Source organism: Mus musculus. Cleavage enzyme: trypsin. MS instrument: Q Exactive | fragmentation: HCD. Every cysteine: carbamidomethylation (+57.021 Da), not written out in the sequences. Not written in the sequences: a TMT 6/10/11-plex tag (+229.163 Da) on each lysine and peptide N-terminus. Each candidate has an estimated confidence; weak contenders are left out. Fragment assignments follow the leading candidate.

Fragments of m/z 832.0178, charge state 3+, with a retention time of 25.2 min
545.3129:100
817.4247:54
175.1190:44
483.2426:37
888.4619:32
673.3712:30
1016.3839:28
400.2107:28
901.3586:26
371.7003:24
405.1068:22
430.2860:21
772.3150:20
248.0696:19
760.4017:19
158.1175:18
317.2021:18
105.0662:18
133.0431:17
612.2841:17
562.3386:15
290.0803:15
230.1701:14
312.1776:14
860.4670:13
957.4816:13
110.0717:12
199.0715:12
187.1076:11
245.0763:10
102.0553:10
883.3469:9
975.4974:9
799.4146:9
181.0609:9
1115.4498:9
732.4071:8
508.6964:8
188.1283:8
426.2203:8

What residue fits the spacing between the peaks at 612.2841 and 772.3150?
The interval measures 160.0309 and matches cysteine (C) with carbamidomethylation, residue mass 160.0306.

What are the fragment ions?
175.1190 = y1, 312.1776 = y2, 426.2203 = y3, 483.2426 = y4, 612.2841 = y5, 772.3150 = y6, 901.3586 = y7, 1016.3839 = y8, 508.6964 = y8²⁺, 1115.4498 = y9, 317.2021 = b1, 430.2860 = b2, 545.3129 = b3, 673.3712 = b4, 760.4017 = b5, 817.4247 = b6, 888.4619 = b7, 975.4974 = b8, 883.3469 = y7-H2O, 799.4146 = b6-H2O, 957.4816 = b8-H2O, 732.4071 = a5, 860.4670 = a7, 245.0763 = int. ED, 248.0696 = int. SC, 290.0803 = int. CE, 405.1068 = int. CED, 102.0553 = E immonium, 110.0717 = H immonium, 133.0431 = C(cam) immonium, 230.1701 = intact tag

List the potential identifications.
SLDQSGASCEDVDECEGNHR
Posterior probability: 99%